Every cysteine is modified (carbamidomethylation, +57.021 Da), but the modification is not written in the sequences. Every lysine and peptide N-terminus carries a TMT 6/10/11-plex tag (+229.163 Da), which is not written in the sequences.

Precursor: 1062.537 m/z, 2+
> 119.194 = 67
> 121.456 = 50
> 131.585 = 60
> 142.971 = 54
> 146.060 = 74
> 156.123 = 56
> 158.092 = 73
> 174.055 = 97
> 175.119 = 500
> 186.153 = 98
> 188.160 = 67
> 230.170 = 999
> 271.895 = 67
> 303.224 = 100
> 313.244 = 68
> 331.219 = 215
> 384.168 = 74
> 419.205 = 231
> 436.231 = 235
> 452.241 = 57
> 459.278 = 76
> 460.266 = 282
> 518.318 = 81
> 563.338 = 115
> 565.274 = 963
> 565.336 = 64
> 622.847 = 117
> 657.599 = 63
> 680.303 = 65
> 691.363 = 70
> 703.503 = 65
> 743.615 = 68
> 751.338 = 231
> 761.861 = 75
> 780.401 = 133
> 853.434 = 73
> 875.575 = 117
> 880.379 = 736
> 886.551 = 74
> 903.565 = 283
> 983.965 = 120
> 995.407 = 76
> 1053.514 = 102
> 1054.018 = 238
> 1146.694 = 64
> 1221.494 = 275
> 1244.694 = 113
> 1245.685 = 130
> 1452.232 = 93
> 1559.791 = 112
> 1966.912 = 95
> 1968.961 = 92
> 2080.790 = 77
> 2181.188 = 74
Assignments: 175.119 is y1+, 436.231 is y3+, 565.274 is y4+, 680.303 is y5+, 751.338 is y6+, 880.379 is y7+, 995.407 is y8+, 1221.494 is y10+, 331.219 is b1+, 459.278 is b2+, 903.565 is b4+, 1244.694 is b7+, 622.847 is b7++, 1559.791 is b10+, 780.401 is b10++, 158.092 is y1-NH3+, 419.205 is y3-NH3+, 886.551 is b4-NH3+, 303.224 is a1+, 518.318 is a3+, 875.575 is a4+, 1054.018 is parent-NH3++, 230.170 is whole tag
Top candidate: TQSKPEDEADEW(+3.99)AR
Est. probability: 90%
Elemental formula: C84[13C]8H144N22[15N]2O33 | Theoretical neutral mass: 2123.0537 Da | Matched intensity: 70% | Bonds covered: 10 of 13 | Source protein: LIM domain-binding protein 3 (Ldb3, Q9JKS4) | Protein positions: 249-262 | Order not shown by the fragments: S3-K4, P5-E6, W12-A13

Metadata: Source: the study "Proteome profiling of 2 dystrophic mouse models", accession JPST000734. Taxonomy: Mus musculus. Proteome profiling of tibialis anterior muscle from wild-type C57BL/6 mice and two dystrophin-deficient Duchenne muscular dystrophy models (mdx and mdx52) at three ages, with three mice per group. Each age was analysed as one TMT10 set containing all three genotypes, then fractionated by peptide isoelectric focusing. The protein sample was treated with trypsin for digestion. Instrument: Q Exactive, HCD.